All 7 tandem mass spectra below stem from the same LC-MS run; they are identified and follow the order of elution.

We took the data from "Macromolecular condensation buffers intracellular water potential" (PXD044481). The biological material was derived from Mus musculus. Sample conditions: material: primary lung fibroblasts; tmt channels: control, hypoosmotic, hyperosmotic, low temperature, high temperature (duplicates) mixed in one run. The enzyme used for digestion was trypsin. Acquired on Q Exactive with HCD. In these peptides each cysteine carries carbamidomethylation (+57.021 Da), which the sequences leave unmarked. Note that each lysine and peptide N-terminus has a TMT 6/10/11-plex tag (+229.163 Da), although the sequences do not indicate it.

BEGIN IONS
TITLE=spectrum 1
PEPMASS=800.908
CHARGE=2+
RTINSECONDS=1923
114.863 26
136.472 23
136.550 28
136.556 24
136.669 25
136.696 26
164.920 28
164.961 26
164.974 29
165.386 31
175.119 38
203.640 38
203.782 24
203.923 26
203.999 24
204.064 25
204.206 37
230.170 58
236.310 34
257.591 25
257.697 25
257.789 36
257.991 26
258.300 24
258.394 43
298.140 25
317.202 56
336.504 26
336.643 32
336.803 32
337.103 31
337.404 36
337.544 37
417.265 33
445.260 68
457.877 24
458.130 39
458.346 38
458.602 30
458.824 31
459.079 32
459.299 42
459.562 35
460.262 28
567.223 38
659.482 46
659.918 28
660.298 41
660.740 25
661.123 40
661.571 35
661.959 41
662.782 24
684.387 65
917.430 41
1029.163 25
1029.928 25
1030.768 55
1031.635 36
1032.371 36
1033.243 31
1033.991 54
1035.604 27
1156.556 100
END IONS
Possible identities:
1. SQPAAPEASQTER, 0.90
Modified residues: only the fixed ones
Peak assignments: y1 at 175.119, intact tag at 230.170, b1 at 317.202, a2 at 417.265, b2 at 445.260, b5 at 684.387, y8 at 917.430, y11 at 1156.556

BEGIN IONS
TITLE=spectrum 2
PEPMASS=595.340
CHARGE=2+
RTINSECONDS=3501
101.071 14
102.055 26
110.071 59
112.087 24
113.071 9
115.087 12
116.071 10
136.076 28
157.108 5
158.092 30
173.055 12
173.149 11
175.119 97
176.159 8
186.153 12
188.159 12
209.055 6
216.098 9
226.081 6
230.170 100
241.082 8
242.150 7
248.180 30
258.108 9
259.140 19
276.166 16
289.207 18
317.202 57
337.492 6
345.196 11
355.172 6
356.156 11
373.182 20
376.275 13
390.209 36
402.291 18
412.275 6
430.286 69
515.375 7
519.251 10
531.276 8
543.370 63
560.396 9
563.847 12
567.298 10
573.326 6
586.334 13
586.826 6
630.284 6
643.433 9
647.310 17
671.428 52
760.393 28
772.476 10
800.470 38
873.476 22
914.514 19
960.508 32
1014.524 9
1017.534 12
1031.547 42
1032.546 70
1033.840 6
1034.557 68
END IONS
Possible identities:
1. SILQENTR, 0.99
Modified residues: only the fixed ones
Peak assignments: imm. Q at 101.071, imm. E at 102.055, imm. R-NH3 at 112.087, y1-H2O at 157.108, y1-NH3 at 158.092, y1 at 175.119, internal NT at 216.098, intact tag at 230.170, internal LQ at 242.150, internal QE at 258.108, y2-NH3 at 259.140, y2 at 276.166, a1 at 289.207, b1 at 317.202, y3-NH3 at 373.182, y3 at 390.209, a2 at 402.291, b2-H2O at 412.275, b2 at 430.286, a3 at 515.375, y4 at 519.251, b3 at 543.370, parent-H2O^2+ at 586.334, parent-NH3^2+ at 586.826, y5-NH3 at 630.284, a4 at 643.433, y5 at 647.310, b4 at 671.428, y6 at 760.393, a5 at 772.476, b5 at 800.470, y7 at 873.476, b6 at 914.514

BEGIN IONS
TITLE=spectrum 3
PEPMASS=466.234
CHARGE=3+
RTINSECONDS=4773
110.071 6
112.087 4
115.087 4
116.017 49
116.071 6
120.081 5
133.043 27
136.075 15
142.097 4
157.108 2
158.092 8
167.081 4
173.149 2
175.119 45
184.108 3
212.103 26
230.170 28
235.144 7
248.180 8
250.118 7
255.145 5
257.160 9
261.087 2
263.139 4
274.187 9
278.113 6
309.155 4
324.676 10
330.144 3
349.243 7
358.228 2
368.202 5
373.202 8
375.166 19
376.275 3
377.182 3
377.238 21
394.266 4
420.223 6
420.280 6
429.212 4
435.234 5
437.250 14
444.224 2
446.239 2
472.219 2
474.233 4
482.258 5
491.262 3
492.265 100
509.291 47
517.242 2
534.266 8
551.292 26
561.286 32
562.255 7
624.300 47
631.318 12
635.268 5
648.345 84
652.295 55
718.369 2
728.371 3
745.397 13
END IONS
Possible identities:
1. FDCPPNYVR, 0.99
Modified residues: only the fixed ones
Peak assignments: imm. R-NH3 at 112.087, imm. F at 120.081, imm. C(cam) at 133.043, imm. Y at 136.075, y1-H2O at 157.108, y1-NH3 at 158.092, y1 at 175.119, internal PN-CO at 184.108, internal PN at 212.103, intact tag at 230.170, internal YV-CO at 235.144, internal NY-CO at 250.118, y2-NH3 at 257.160, internal YV at 263.139, y2 at 274.187, internal NY at 278.113, internal PPN at 309.155, y5^2+ at 324.676, a1 at 349.243, y6^2+ at 373.202, internal PNY at 375.166, internal NYV at 377.182, b1 at 377.238, y3-NH3 at 420.223, y3 at 437.250, internal PPNY at 472.219, internal PNYV at 474.233, b2 at 492.265, y4-NH3 at 534.266, y4 at 551.292, a3 at 624.300, y5-NH3 at 631.318, y5 at 648.345, b3 at 652.295, y6-NH3 at 728.371, y6 at 745.397

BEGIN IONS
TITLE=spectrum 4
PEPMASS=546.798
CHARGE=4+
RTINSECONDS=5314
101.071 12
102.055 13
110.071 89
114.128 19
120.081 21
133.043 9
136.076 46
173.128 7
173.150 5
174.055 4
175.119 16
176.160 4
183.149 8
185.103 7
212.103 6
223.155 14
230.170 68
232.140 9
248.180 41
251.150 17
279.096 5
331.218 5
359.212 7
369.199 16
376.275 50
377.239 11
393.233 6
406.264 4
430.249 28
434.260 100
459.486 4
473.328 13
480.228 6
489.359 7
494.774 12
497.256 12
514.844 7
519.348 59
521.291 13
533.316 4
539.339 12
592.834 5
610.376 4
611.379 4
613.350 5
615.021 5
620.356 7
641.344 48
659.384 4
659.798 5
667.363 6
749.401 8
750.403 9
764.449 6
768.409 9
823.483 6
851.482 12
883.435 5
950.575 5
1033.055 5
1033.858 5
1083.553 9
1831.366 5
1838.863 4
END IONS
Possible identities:
1. EAPNPIHLTVDTGLQHGR, 0.99
Modified residues: only the fixed ones
Peak assignments: imm. Q at 101.071, imm. E at 102.055, imm. H at 110.071, y1 at 175.119, y3^2+ at 185.103, intact tag at 230.170, y2 at 232.140, a1 at 331.218, b1 at 359.212, y3 at 369.199, b2 at 430.249, y4-NH3 at 480.228, b7^2+ at 494.774, y4 at 497.256, b9-H2O^2+ at 592.834, a4 at 613.350, b4 at 641.344, y6 at 667.363, y7-H2O at 750.403, y7 at 768.409, a6 at 823.483, b6 at 851.482, y8 at 883.435, y10 at 1083.553

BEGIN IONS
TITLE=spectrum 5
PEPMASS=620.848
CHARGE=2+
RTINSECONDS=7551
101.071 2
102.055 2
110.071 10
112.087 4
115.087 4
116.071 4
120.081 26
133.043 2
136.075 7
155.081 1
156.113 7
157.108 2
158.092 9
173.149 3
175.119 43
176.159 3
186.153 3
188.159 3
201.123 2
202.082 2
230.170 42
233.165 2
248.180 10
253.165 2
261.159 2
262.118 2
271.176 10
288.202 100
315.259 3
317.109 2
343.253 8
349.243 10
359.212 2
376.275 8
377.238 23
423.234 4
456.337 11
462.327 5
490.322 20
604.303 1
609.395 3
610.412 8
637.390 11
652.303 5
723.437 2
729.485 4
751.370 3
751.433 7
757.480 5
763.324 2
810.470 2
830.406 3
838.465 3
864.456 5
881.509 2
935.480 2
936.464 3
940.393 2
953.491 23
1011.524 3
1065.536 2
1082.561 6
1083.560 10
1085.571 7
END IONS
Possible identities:
1. FLFNSDLR, 0.99
Modified residues: only the fixed ones
Peak assignments: imm. R-NH3 at 112.087, imm. F at 120.081, y1-H2O at 157.108, y1-NH3 at 158.092, y1 at 175.119, internal NS at 202.082, intact tag at 230.170, internal LF-CO at 233.165, internal LF at 261.159, internal FN at 262.118, y2-NH3 at 271.176, y2 at 288.202, internal NSD at 317.109, a1 at 349.243, b1 at 377.238, a2 at 462.327, b2 at 490.322, y5 at 604.303, a3 at 609.395, b3 at 637.390, a4 at 723.437, y6 at 751.370, b4 at 751.433, a5 at 810.470, b5 at 838.465, y7 at 864.456, b6-H2O at 935.480, b6-NH3 at 936.464, b6 at 953.491

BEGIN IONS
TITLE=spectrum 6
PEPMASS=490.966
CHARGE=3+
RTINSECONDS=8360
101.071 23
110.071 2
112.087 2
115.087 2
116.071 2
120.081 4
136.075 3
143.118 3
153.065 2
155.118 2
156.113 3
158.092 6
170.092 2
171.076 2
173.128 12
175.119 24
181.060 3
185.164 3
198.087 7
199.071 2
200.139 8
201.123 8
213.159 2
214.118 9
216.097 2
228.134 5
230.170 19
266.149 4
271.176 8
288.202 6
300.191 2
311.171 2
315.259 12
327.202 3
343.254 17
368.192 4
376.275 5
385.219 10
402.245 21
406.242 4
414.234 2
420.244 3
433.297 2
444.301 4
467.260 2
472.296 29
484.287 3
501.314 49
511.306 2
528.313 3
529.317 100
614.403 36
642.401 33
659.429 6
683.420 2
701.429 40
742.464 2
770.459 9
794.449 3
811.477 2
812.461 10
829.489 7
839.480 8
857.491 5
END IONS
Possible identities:
1. IEGLQSLVNLR, 0.99
Modified residues: only the fixed ones
Peak assignments: imm. Q at 101.071, imm. R-NH3 at 112.087, y1-NH3 at 158.092, internal SL-CO at 173.128, y1 at 175.119, internal LV-CO at 185.164, internal QS-H2O at 198.087, internal NL-CO at 200.139, internal SL at 201.123, internal LV at 213.159, internal VN at 214.118, internal QS at 216.097, internal NL at 228.134, intact tag at 230.170, y2-NH3 at 271.176, y2 at 288.202, internal SLV at 300.191, a1 at 315.259, internal LVN at 327.202, b1 at 343.254, y3-NH3 at 385.219, y3 at 402.245, y7-H2O^2+ at 406.242, internal SLVN at 414.234, a2 at 444.301, b2 at 472.296, y4-NH3 at 484.287, y4 at 501.314, b3-H2O at 511.306, b3 at 529.317, y5 at 614.403, b4 at 642.401, y6-H2O at 683.420, y6 at 701.429, a5 at 742.464, b5 at 770.459, y7-H2O at 811.477, y7-NH3 at 812.461, y7 at 829.489, b6-H2O at 839.480, b6 at 857.491

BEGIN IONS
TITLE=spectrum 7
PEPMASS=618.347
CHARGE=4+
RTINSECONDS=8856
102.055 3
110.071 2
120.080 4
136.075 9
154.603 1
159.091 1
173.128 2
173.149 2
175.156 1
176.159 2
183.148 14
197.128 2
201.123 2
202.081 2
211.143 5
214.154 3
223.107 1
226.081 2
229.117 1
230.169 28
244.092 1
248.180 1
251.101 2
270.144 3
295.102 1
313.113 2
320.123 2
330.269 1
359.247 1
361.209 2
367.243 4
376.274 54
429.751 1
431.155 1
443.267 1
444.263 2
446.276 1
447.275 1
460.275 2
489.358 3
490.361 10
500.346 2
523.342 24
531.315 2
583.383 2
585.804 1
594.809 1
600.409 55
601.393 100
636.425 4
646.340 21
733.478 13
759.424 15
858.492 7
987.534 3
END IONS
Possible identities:
1. MVADLVENSYSISVPIFK, 0.99
Modified residues: only the fixed ones
Peak assignments: imm. E at 102.055, imm. F at 120.080, imm. Y at 136.075, intact tag at 230.169, y1-NH3 at 359.247, b1 at 361.209, y4^2+ at 367.243, y1 at 376.274, b2 at 460.275, y2 at 523.342, b3 at 531.315, y3 at 636.425, b4 at 646.340, y4 at 733.478, b5 at 759.424, b6 at 858.492, b7 at 987.534